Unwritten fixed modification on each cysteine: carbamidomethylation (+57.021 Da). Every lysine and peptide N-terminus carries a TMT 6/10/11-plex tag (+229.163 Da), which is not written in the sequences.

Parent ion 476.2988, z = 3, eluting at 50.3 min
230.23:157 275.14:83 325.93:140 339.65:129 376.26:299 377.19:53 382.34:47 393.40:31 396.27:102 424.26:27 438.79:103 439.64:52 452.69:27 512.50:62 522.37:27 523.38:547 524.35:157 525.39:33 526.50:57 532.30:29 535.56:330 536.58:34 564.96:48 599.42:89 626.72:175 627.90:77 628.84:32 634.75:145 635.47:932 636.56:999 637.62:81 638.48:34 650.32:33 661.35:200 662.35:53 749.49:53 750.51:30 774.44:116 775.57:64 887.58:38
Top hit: YRELLFK
How sure: high, 99%
Chemical formula: C63[13C]8H113N13[15N]2O15
Order not shown by the fragments: none
What each peak is: [(275.14, "b2++"), (339.65, "b3++ or y6-H2O+++"), (376.26, "y1"), (377.19, "y1 M+1"), (393.40, "b1"), (396.27, "b4++"), (452.69, "b5++"), (523.38, "y2"), (524.35, "y2 M+1"), (526.50, "b6++"), (532.30, "b2-NH3"), (636.56, "y3"), (637.62, "y3 M+1"), (650.32, "a3"), (661.35, "b3-NH3"), (662.35, "b3-NH3 M+1"), (749.49, "y4"), (750.51, "y4 M+1"), (774.44, "b4-NH3"), (775.57, "b4-NH3 M+1")]

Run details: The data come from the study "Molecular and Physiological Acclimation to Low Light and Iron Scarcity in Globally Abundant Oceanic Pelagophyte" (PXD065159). The material is from Pelagomonas calceolata. Recorded for this sample: strain: CCMP1756; material: cells; medium: Aquil synthetic seawater; mixed conditions: iron replete, deplete and resupply at high and low light, day and night, plus pooled reference; fraction: 9. The peptides result from digestion with trypsin. Run on LTQ Orbitrap Velos, fragmented with CID. Fragment tolerance: 0.5 m/z.